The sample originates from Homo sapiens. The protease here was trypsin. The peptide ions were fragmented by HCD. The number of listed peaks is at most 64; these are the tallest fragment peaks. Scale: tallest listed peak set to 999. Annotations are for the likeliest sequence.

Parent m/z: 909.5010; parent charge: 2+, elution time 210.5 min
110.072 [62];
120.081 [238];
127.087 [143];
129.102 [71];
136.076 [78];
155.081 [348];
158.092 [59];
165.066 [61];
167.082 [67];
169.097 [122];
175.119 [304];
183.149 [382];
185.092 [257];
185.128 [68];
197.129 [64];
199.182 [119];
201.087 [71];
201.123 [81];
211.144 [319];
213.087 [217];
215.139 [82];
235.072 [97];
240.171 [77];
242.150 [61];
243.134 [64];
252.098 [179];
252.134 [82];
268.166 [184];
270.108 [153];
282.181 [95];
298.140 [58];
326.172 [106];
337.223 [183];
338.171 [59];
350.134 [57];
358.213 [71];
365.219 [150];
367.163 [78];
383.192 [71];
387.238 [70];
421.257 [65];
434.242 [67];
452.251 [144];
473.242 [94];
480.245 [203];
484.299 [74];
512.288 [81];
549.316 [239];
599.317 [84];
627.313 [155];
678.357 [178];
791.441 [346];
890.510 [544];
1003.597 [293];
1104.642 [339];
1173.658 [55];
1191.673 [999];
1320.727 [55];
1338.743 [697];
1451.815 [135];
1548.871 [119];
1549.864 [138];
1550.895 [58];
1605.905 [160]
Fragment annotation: 175.12 is y1 +R, 421.26 is y3 +FV, 549.32 is y4 +Q, 678.36 is y5 +E, 791.44 is y6 +L, 890.51 is y7 +V, 1003.60 is y8 +I, 1104.64 is y9 +T, 1191.67 is y10 +S, 1338.74 is y11 +F, 1451.82 is y12 +L, 1548.87 is y13 +P, 1605.91 is y14 +G, 213.09 is b2 +DP, 270.11 is b3 +G, 367.16 is b4 +P, 480.25 is b5 +L, 627.31 is b6 +F, 158.09 is y1-NH3, 1173.66 is y10-H2O, 1320.73 is y11-H2O, 252.10 is b3-H2O, 185.09 is a2, 452.25 is a5, 599.32 is a6, 127.09 is int. PG-CO, 155.08 is int. PG, 183.15 is int. PL-CO, 197.13 is int. TI-H2O, 211.14 is int. PL, 215.14 is int. TI, 243.13 is int. LE, 252.13 is int. PGP, 268.17 is int. GPL, 358.21 is int. PLF, 365.22 is int. PGPL, 512.29 is int. PGPLF, 120.08 is immonium F, 1549.86 is y13+i
Proposed peptide: DPGPLFSTIVLEQFVR
Probability: 99%
PTMs: none | Matched intensity: 81% | Protein match: Dual oxidase 1 (DUOX1, Q9NRD9) | Location: 492-507 | Taxon: Homo sapiens | Order not fixed by the main ion series: D1-P2, F14-V15